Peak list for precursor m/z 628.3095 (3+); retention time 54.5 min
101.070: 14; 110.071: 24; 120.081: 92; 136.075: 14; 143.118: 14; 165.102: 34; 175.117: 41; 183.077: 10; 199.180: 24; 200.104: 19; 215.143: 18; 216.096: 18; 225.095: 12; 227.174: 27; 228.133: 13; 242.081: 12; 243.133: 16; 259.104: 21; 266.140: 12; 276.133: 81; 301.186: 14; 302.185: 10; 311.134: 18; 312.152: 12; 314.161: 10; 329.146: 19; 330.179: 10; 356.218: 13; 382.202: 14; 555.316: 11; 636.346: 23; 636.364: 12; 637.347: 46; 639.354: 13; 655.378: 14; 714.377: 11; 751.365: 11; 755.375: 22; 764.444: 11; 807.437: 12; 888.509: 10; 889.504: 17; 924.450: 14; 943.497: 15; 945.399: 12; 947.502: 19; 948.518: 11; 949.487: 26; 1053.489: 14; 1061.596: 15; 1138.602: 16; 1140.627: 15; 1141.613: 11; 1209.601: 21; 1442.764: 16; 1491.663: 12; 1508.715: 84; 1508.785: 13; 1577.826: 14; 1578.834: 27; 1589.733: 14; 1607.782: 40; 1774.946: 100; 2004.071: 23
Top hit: FQVPSDREC(cam)LSFLER
Match confidence: confident, 99%
PTMs: carbamidomethylation on C9
Calculated mass: 1881.9043 Da
Mass error: +1.2 ppm
Intensity explained: 32%
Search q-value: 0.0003
Organism: Mus musculus
Observed mass: 1881.907 Da
Residues whose order the peaks leave open: F1-Q2, P4-D6, L10-E14
Peak identities: 120.08 F immonium, 1508.72 y(12), 276.13 b(2), 175.12 y(1), 1607.78 y(13), 259.10 b(2)-NH3, 1209.60 y(9), 924.45 y(7), 1053.49 y(8), 101.07 Q immonium, 1491.66 y(12)-NH3, 764.44 y(6)

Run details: Source organism: Mus musculus. Sample details: material: testis; genotype: pAcr-EGFP transgenic; extract: anti-GFP immunoprecipitation. Peptides were generated by digestion with trypsin. MS instrument: TripleTOF 5600.